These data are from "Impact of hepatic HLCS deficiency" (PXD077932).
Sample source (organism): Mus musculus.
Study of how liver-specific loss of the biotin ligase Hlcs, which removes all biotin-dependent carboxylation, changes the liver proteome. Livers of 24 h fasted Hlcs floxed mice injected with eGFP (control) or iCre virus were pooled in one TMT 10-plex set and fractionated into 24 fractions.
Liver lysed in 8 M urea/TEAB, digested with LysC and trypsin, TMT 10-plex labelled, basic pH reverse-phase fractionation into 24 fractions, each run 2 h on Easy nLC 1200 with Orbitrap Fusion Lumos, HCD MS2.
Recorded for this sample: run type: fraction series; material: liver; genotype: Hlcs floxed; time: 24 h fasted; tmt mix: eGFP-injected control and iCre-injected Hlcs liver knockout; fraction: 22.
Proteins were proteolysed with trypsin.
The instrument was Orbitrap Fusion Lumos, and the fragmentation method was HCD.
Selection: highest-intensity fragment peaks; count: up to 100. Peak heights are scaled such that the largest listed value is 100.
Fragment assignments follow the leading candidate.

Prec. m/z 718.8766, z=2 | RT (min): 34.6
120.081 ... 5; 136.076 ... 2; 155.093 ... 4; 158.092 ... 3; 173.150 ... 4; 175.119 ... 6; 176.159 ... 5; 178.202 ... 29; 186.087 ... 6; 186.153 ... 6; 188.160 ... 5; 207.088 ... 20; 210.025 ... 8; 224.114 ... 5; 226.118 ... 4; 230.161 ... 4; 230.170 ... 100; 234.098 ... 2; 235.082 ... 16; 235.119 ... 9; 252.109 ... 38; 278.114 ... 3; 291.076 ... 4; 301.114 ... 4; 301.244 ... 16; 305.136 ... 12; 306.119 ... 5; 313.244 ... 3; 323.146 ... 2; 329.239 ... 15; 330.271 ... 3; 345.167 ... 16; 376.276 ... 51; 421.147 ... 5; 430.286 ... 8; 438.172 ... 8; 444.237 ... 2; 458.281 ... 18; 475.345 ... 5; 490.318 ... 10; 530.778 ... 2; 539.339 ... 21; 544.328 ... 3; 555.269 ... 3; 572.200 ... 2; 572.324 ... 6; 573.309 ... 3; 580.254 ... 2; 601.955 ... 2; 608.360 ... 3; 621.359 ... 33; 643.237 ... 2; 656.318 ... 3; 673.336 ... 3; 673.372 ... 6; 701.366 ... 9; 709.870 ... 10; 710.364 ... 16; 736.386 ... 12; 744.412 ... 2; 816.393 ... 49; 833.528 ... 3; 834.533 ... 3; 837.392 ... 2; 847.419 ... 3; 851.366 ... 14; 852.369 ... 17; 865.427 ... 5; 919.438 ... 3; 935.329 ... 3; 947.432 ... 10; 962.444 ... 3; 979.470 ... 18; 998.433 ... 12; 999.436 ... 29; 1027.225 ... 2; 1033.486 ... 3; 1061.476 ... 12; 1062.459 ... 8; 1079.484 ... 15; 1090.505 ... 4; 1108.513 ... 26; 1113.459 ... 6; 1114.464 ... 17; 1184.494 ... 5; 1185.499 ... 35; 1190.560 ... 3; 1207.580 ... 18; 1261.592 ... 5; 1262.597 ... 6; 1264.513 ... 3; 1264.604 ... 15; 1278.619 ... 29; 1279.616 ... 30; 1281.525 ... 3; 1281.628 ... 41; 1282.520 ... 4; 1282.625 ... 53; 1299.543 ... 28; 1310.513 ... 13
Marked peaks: tag ion (230.17); a1+ (301.24); b1+ (329.24); y1+ (376.28); a2+ (430.29); b2+ (458.28); y2+ (490.32); a3+ (544.33); b3+ (572.32); y3+ (621.36); a4+ (673.37); b4+ (701.37); parent-H2O++ (709.87); parent-NH3++ (710.36); y4+ (736.39); b5+ (816.39); y5-H2O+ (847.42); y5+ (865.43); a6+ (919.44); b6+ (947.43); y6-NH3+ (962.44); y6+ (979.47); a7+ (1033.49); b7+ (1061.48); y7-H2O+ (1090.51); y7+ (1108.51)
Call: [+229.1629]-VENEDMNK[+229.1629]
Estimated probability: 99%
Mods: a TMT 6/10/11-plex tag on the N-terminus and a TMT 6/10/11-plex tag on K8 | Precursor error: +0.3 ppm | Matched intensity: 38% | Backbone bonds with an ion: 7 of 7 | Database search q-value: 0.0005 | Protein match: Septin-2 (Septin2, P42208) | Residues: 311-318 | Order taken from the database: none